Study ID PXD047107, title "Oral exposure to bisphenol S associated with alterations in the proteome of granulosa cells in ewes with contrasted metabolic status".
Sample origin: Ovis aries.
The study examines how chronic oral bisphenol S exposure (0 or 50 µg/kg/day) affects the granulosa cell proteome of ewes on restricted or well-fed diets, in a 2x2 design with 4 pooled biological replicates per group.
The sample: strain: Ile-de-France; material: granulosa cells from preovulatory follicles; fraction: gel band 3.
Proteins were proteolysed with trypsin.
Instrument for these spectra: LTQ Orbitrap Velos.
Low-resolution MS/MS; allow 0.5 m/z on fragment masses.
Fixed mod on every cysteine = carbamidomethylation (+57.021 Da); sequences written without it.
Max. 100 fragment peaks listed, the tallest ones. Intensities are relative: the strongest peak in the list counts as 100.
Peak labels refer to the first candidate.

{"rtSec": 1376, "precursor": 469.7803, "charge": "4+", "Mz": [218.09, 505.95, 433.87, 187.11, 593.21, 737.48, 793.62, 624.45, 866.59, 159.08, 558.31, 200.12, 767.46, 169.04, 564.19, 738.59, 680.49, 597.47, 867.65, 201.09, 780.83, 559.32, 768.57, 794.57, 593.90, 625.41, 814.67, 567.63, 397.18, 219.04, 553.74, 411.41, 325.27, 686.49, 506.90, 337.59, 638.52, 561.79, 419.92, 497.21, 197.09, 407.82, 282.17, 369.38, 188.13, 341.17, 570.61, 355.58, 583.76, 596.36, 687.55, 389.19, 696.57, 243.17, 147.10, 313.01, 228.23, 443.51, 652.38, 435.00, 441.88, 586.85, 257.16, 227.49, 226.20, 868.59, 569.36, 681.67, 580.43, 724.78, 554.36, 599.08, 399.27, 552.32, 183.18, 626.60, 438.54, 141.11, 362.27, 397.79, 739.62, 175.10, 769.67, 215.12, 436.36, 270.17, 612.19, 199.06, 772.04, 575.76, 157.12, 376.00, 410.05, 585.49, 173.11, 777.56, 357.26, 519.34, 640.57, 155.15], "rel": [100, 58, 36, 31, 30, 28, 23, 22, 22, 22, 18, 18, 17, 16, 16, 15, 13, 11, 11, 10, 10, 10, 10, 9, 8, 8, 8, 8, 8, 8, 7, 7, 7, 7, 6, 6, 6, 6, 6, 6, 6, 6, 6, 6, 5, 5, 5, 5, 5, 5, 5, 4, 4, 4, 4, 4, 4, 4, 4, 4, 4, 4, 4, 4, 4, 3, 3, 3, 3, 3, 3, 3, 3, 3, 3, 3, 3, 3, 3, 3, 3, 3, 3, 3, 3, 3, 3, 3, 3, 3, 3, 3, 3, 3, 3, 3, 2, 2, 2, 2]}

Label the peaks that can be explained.
y1 147.10
y2 218.09
y5 558.31
y6 686.49
y9^2+ 505.95
y15^3+ 564.19
y16^3+ 593.21
b2 187.11
b6 624.45
b7 737.48
b8 866.59
b8^2+ 433.87
y2-18 200.12
b2-18 169.04
a2 159.08
b6 M+1 625.41
b7 M+1 738.59
b8 M+1 867.65

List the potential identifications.
- VSIRPALEPVKKPQDAK - 99%

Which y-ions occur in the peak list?
y1, y2, y5, y6, y9, y15 and y16.

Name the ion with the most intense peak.
Peak m/z 218.09 -> y2: the last 2 residues (AK), charge 1+.